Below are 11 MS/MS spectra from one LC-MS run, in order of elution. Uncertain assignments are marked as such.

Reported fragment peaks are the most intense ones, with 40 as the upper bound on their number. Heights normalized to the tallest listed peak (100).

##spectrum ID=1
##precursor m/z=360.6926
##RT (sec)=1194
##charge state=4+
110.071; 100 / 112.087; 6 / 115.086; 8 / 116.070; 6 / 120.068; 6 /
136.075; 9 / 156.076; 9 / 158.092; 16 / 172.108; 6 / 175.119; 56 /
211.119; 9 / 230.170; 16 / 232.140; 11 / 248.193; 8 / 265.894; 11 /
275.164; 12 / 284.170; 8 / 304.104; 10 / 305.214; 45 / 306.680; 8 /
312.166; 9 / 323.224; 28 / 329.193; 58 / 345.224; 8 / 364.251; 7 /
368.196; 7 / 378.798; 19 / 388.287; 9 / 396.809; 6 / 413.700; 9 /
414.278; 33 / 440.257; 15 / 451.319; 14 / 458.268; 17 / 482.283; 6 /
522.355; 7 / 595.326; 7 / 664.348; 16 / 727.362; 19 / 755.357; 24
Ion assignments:
| m/z | ion |
|---|---|
| 110.071 | imm H |
| 112.087 | imm R-NH3 |
| 158.092 | y1-NH3 |
| 175.119 | y1 |
| 232.140 | y2 |
| 305.214 | intact tag |
| 312.166 | y3-NH3 |
| 329.193 | y3 |
| 413.700 | b4^2 |
| 458.268 | b1 |
| 595.326 | b2 |
| 727.362 | a3 |
| 755.357 | b3 |
Top candidate: (+304.21)-H(+15.99)HC(+57.02)AAITPGR
Probability correct: 75%

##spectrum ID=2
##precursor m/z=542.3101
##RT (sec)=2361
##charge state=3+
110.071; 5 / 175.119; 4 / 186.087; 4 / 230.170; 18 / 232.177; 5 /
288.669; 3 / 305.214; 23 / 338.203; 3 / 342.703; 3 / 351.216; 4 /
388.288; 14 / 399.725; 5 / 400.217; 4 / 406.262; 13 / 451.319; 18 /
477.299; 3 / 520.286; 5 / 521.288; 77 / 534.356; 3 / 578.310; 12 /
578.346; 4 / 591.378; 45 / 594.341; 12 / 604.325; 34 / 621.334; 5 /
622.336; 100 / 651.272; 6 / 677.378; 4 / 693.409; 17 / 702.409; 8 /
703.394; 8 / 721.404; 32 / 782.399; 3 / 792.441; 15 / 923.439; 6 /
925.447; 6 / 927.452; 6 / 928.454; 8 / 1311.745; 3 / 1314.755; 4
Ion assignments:
| m/z | ion |
|---|---|
| 186.087 | internal AN |
| 305.214 | intact tag |
| 351.216 | y4-H2O^2 |
| 406.262 | b1 |
| 451.319 | y1 |
| 521.288 | b2 |
| 534.356 | y2 |
| 591.378 | y3 |
| 594.341 | a3 |
| 604.325 | b3-H2O |
| 622.336 | b3 |
| 693.409 | a4 |
| 702.409 | y4-NH3 |
| 703.394 | b4-H2O |
| 721.404 | b4 |
| 792.441 | b5 |
Top candidate: (+304.21)-TDTVANQGT(-18.01)K(+304.21)
Probability correct: 90%
Chemical formula: C57[13C]14H119N15[15N]4O23 | Cleavages seen: 8 of 9

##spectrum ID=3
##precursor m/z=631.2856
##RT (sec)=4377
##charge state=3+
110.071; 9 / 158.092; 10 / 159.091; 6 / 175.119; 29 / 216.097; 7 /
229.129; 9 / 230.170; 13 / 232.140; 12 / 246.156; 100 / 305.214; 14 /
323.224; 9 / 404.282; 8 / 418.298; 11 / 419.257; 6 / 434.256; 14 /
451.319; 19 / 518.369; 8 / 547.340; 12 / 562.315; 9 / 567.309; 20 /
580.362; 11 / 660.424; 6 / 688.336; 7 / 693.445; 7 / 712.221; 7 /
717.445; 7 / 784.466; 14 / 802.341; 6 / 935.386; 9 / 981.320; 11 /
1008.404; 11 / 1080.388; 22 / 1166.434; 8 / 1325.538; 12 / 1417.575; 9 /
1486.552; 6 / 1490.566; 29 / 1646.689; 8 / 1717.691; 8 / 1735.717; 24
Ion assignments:
| m/z | ion |
|---|---|
| 158.092 | y1-NH3 |
| 175.119 | y1 |
| 229.129 | y2-NH3 |
| 246.156 | y2 |
| 305.214 | intact tag |
| 567.309 | b2 |
| 935.386 | y8 |
| 1325.538 | y12 |
| 1646.689 | b12 |
Top candidate: (+304.21)-FDVPGDENAEMDAR plus a sodium ion in place of a proton (+21.982 Da), site not determined
Probability correct: 40%

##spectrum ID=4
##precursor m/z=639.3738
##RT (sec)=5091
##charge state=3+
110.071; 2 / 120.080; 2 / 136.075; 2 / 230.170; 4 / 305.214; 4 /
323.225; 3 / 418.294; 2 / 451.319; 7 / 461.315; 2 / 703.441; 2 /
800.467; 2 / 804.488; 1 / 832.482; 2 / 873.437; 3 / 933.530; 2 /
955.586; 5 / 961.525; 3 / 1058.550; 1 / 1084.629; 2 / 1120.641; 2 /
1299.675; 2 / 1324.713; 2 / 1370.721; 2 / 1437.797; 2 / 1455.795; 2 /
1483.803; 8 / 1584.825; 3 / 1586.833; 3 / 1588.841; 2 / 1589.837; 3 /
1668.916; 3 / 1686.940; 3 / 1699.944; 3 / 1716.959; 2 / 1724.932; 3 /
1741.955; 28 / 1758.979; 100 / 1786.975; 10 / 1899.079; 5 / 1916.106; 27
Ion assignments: no assignments
Top candidate: unknown

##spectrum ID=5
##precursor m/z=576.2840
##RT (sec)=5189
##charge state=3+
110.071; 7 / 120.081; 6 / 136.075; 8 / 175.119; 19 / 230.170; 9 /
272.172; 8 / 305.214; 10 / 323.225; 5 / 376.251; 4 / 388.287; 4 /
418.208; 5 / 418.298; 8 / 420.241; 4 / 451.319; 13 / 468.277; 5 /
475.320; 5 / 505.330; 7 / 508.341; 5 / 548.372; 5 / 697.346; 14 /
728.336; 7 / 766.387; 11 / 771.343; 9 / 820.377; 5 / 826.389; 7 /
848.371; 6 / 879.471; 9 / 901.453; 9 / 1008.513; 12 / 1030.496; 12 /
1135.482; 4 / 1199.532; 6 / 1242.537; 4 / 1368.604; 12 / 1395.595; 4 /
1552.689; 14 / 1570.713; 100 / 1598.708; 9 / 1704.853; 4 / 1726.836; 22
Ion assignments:
| m/z | ion |
|---|---|
| 120.081 | imm F |
| 136.075 | imm Y |
| 175.119 | y1 |
| 305.214 | intact tag |
| 418.208 | y3-NH3 |
| 468.277 | b1 |
| 766.387 | y6 |
| 820.377 | a5 |
| 848.371 | b5 |
| 879.471 | y7 |
| 1008.513 | y8 |
| 1242.537 | y11-NH3 |
| 1726.836 | precursor |
Top candidate: (+304.21)-YGGDEIPFSPYR, carrying a sodium ion in place of a proton (+21.982 Da) at an undetermined site
Probability correct: 40%

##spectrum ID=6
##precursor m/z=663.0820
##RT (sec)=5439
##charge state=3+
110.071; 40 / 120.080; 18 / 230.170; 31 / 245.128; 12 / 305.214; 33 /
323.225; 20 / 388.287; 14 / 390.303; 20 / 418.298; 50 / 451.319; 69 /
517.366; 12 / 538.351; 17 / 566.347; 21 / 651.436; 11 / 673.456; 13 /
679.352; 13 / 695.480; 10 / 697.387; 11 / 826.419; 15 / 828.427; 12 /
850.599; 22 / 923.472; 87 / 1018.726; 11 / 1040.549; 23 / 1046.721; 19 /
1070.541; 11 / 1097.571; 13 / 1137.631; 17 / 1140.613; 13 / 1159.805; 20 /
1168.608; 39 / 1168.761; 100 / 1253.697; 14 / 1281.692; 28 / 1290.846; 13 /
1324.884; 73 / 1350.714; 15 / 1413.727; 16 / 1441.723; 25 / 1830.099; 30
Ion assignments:
| m/z | ion |
|---|---|
| 305.214 | intact tag |
| 390.303 | a1 |
| 418.298 | b1 |
| 451.319 | y1 |
| 566.347 | y2 |
| 697.387 | y3 |
| 828.427 | y4 |
| 850.599 | b2 |
| 1018.726 | a4 |
| 1046.721 | b4 |
| 1137.631 | y7 |
| 1159.805 | b5 |
| 1290.846 | b6 |
Top candidate: (+304.21)-IK(+304.21)PVLMMN(+0.98)K(+304.21)
Probability correct: 99%
Chemical formula: C72[13C]21H162N14[15N]6O21S2 | Cleavages seen: 7 of 8

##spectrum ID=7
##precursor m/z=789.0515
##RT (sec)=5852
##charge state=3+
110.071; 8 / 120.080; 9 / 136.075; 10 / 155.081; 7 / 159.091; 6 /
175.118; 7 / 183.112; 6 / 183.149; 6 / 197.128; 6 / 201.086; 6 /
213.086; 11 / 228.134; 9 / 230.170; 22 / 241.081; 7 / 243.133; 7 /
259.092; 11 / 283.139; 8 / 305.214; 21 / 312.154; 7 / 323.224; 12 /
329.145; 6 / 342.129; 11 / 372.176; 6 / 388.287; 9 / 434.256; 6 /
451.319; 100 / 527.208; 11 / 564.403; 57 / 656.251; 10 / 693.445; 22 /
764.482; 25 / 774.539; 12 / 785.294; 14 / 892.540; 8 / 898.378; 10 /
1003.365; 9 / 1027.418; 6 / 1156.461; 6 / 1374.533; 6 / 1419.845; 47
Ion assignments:
| m/z | ion |
|---|---|
| 201.086 | internal AE |
| 213.086 | internal PD |
| 228.134 | internal VQ |
| 241.081 | internal EE-H2O |
| 243.133 | internal EL |
| 259.092 | internal EE |
| 305.214 | intact tag |
| 329.145 | internal QAE |
| 342.129 | internal PDE |
| 372.176 | internal EEL |
| 451.319 | y1 |
| 527.208 | internal PDEGQ |
| 564.403 | y2 |
| 656.251 | internal PDEGQE |
| 693.445 | y3 |
| 764.482 | y4 |
| 892.540 | y5 |
| 1003.365 | b9 |
| 1374.533 | b12 |
Top candidate: MSPDEGQEELEEVQAELK(+304.21)
Probability correct: 90%
Chemical formula: C93[13C]7H162N22[15N]2O39S | Cleavages seen: 7 of 17

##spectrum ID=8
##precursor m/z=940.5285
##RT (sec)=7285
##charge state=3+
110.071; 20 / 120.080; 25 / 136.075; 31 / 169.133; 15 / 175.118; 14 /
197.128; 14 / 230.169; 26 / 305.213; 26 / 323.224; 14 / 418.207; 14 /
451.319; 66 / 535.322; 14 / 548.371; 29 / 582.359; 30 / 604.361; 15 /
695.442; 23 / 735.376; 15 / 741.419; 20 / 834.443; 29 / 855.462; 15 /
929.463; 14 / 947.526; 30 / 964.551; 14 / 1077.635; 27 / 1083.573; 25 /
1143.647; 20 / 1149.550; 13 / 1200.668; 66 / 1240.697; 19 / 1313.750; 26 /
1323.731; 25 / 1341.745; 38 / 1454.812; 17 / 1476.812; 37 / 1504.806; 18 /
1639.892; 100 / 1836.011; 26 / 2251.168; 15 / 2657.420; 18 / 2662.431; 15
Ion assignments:
| m/z | ion |
|---|---|
| 120.080 | imm F |
| 136.075 | imm Y |
| 169.133 | internal PV-CO |
| 175.118 | y1 |
| 197.128 | internal PV |
| 305.213 | intact tag |
| 418.207 | y3-NH3 |
| 735.376 | y6 |
| 834.443 | y7 |
| 947.526 | y8 |
| 964.551 | b5 |
| 1077.635 | b6 |
| 1143.647 | y10 |
| 1200.668 | y11 |
| 1240.697 | b7 |
| 1313.750 | y12 |
| 1323.731 | b8-H2O |
| 1341.745 | b8 |
| 1476.812 | y13 |
| 1504.806 | b9 |
| 1836.011 | y16-H2O |
Top candidate: (+304.21)-FRENLIYTYIGPVLVSVNPYR as its M+2 isotope
Probability correct: 99%
Chemical formula: C127[13C]7H206N30[15N]2O34 | Cleavages seen: 11 of 20

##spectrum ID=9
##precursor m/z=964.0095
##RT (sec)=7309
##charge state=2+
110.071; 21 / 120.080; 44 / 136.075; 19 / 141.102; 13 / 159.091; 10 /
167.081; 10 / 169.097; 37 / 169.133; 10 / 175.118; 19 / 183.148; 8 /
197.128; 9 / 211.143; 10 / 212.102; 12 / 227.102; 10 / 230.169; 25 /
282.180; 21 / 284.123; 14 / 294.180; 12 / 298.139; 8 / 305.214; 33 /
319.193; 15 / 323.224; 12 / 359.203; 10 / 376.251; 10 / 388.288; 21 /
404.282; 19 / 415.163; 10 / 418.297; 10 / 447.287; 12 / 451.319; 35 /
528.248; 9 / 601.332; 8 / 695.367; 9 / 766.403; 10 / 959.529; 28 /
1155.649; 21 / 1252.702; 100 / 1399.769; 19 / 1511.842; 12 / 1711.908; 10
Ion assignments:
| m/z | ion |
|---|---|
| 120.080 | imm F |
| 175.118 | y1 |
| 282.180 | internal PAL |
| 284.123 | internal DPA |
| 294.180 | internal PPV |
| 359.203 | y3 |
| 415.163 | b4 |
| 528.248 | b5 |
| 601.332 | internal PLFSGV |
| 959.529 | y9 |
| 1155.649 | y11 |
| 1252.702 | y12 |
| 1399.769 | y13 |
Top candidate: MDPALFPPVPLFSGVPSR
Probability correct: 90%
Chemical formula: C91H139N21O23S | Cleavages seen: 7 of 17

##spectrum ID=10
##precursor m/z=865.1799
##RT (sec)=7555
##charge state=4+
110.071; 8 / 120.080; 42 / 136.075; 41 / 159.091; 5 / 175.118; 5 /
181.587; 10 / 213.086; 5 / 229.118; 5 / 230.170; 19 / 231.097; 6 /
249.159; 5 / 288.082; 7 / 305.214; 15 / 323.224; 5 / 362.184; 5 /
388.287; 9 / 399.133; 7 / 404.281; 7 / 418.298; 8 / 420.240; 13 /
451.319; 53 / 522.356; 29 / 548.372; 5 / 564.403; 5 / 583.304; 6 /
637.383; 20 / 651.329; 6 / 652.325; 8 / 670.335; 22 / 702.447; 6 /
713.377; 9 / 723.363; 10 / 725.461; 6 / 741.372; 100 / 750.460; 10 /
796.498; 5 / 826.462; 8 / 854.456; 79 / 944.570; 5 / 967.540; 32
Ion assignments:
| m/z | ion |
|---|---|
| 120.080 | imm F |
| 136.075 | imm Y |
| 213.086 | internal TE-H2O |
| 229.118 | internal LN(+0.98) |
| 231.097 | internal TE |
| 288.082 | internal N(+0.98)GD |
| 305.214 | intact tag |
| 420.240 | b1 |
| 451.319 | y1 |
| 522.356 | y2 |
| 583.304 | b2 |
| 637.383 | y3 |
| 652.325 | b3-H2O |
| 670.335 | b3 |
| 713.377 | a4 |
| 723.363 | b4-H2O |
| 741.372 | b4 |
| 750.460 | y4 |
| 826.462 | a5 |
| 854.456 | b5 |
| 967.540 | b6 |
Top candidate: (+304.21)-DYSAILYLN(+0.98)GDFDGGNFYFTELDAK(+304.21)
Probability correct: 75%
Other candidates: (+304.21)-DYSAILYLNGDFDGGN(+0.98)FYFTELDAK(+304.21) (prob. 10%)

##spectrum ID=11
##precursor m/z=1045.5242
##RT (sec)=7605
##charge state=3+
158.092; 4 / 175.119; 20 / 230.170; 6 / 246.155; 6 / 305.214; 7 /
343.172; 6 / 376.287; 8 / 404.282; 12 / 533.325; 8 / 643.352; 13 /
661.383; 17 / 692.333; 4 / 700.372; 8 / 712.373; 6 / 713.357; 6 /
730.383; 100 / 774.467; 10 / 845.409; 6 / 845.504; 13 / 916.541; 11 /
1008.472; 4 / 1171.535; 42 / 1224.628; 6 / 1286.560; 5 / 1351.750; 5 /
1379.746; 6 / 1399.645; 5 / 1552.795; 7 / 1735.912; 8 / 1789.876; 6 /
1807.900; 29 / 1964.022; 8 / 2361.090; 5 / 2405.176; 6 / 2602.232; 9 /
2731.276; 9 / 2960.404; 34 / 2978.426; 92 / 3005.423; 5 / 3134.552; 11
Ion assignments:
| m/z | ion |
|---|---|
| 158.092 | y1-NH3 |
| 175.119 | y1 |
| 246.155 | y2 |
| 305.214 | intact tag |
| 343.172 | y3-NH3 |
| 376.287 | a1 |
| 404.282 | b1 |
| 533.325 | b2 |
| 643.352 | y6 |
| 661.383 | b3 |
| 712.373 | y7-H2O |
| 713.357 | y7-NH3 |
| 730.383 | y7 |
| 774.467 | b4 |
| 845.409 | y8 |
| 845.504 | b5 |
| 916.541 | b6 |
| 1008.472 | y9 |
| 1171.535 | y10 |
| 1286.560 | y11 |
| 1351.750 | a10 |
| 1379.746 | b10 |
| 1399.645 | y12 |
| 1735.912 | b13 |
| 1964.022 | b15 |
| 2361.090 | y21 |
| 2405.176 | b18 |
| 2602.232 | y23 |
| 2731.276 | y24 |
| 3134.552 | precursor |
Top candidate: (+304.21)-VEQIAAIAQELNELDYYDSPSVNAR with a sodium ion in place of a proton (+21.982 Da); the site is not settled
Probability correct: 90%

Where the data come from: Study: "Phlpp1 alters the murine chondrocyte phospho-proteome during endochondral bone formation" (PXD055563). Origin (species): Mus musculus. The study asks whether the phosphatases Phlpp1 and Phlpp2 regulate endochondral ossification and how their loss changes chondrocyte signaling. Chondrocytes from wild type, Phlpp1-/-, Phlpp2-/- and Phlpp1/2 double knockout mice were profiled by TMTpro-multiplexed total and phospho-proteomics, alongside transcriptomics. Conditions of this sample: material: chondrocytes; extract: total protein (unenriched); fraction: 01. Digestion: trypsin. Acquisition instrument: Orbitrap Fusion Lumos.